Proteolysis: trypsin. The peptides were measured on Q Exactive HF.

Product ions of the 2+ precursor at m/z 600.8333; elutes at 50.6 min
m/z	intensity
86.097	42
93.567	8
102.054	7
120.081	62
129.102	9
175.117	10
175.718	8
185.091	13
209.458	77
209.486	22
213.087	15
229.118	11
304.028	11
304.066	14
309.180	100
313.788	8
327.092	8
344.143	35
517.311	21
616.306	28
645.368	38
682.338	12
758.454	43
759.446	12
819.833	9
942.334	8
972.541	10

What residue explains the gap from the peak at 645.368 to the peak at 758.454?
The gap equals 113.086 and corresponds to leucine or isoleucine (L/I), which has a residue mass of 113.084.

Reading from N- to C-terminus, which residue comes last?
R, arginine.

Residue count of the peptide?
It has 11 residues.

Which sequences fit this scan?
LDDVLQGATLR (99%)

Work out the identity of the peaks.
758.454 (y7); 86.097 (immonium L/I); 645.368 (y6); 344.143 (b3); 517.311 (y5); 229.118 (b2); 972.541 (y9); 175.117 (y1)

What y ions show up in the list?
y1, y5, y6, y7 and y9.